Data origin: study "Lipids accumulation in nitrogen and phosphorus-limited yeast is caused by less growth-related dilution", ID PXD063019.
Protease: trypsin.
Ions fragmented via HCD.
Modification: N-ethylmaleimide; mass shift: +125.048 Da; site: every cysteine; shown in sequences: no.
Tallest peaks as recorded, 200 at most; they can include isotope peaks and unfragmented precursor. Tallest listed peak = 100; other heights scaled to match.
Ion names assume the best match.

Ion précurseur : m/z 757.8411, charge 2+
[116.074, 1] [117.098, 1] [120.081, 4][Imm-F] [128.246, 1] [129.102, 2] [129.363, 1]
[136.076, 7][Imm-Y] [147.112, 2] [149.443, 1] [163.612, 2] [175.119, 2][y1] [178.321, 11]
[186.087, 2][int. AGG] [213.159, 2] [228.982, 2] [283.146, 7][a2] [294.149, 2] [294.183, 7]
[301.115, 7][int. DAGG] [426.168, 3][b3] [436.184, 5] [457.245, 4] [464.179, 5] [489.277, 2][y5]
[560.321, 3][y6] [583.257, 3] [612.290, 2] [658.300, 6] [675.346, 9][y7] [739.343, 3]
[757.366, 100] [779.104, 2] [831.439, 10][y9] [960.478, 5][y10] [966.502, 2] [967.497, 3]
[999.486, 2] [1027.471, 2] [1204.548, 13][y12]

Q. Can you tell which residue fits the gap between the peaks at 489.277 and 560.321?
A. The residue matching the gap of 71.044 is alanine (A), residue mass 71.037.

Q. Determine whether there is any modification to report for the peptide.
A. The answer is no.

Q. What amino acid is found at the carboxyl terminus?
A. R, arginine.

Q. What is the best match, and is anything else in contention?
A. FYDEEGVDAGGVTR
Match probability: 0.99